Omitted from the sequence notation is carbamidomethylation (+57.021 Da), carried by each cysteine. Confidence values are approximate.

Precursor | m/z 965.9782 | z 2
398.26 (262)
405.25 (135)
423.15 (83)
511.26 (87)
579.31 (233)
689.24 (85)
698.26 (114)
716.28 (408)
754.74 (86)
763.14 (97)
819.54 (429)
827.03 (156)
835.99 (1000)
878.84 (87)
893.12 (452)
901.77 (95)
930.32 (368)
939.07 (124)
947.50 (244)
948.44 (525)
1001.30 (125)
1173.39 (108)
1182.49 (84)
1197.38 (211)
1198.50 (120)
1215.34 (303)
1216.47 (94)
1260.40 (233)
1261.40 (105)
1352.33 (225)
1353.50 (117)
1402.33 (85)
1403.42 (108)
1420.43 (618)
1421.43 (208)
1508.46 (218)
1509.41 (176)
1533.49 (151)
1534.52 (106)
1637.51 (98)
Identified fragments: 423.15 y3 +EFK, 579.31 y5 +GV, 716.28 y6 +H, 930.32 y8 +TI, 1173.39 y10 +NE, 1260.40 y11 +S, 1420.43 y12 +C, 1533.49 y13 +I, 835.99 y14(2+) +H, 398.26 b3 +FLH, 511.26 b4 +I, 1001.30 b8, 1215.34 b10 +TI, 1352.33 b11 +H, 1508.46 b13 +GV, 754.74 b13(2+), 1637.51 b14 +E, 819.54 b14(2+), 893.12 b15(2+) +F, 698.26 y6-H2O, 1403.42 y12-NH3, 1197.38 b10-H2O, 1198.50 b10-H2O+i, 1216.47 b10+i, 1261.40 y11+i, 1353.50 b11+i, 1421.43 y12+i, 1509.41 b13+i, 1534.52 y13+i
Leading candidate: FLHICSNETIHGVEFK, probability 99%
Cleavages seen: 11 of 15; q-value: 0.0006; Protein's organism: Oryza sativa; Neutral mass: 1929.942 Da

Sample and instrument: The sample analysed here came from Oryza sativa. The sample: material: undifferentiated cultured cells; extract: tryptic digest. The peptides come from proteins digested with trypsin. The experiment used LTQ Orbitrap as its mass spectrometer. MS2 resolution: low (0.5 m/z tolerance).